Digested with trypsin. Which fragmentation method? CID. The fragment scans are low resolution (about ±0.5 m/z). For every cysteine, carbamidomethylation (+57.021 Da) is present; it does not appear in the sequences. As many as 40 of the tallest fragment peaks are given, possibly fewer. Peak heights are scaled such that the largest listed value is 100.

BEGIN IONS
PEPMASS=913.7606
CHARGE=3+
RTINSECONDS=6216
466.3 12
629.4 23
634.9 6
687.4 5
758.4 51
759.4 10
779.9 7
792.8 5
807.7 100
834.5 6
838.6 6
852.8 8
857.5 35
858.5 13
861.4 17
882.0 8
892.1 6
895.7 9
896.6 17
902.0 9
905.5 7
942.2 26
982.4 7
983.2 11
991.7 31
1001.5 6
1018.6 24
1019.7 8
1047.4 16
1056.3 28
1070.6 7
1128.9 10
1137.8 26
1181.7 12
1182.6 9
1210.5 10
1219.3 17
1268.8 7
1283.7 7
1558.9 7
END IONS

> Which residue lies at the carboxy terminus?
R, that is, arginine.

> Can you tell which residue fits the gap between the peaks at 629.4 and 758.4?
Gap: 129.0 | Match: glutamate (E) | Residue mass: 129.0

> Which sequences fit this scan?
RIDTNSFALYSGNDDNVVEYYQR - 99%

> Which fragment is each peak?
y3+ at 466.3, y4+ at 629.4, b11++ at 634.9, b6+ at 687.4, y5+ at 758.4, y5+ M+1 at 759.4, y13++ at 779.9, b7+ at 834.5, y6+ at 857.5, y6+ M+1 at 858.5, y14++ at 861.4, b8+ at 905.5, b17++ at 942.2, b18++ at 991.7, b9+ at 1018.6, b9+ M+1 at 1019.7, b19-H2O++ or b19-NH3++ at 1047.4, b19++ at 1056.3, b20-H2O++ at 1128.9, b20++ at 1137.8, b10+ at 1181.7, b10+ M+1 at 1182.6, b21-H2O++ or b21-NH3++ at 1210.5, b21++ at 1219.3, b11+ at 1268.8, y13+ at 1558.9

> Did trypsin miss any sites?
The chain stayed uncut after R1, which makes 1.

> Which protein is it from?
4-hydroxy-tetrahydrodipicolinate synthase (dapA, A6QGU6), residues 178 to 200.

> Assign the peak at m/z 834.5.
The peak at m/z 834.5 is the ion b7+, which here means the first 7 residues (RIDTNSF), charge 1+.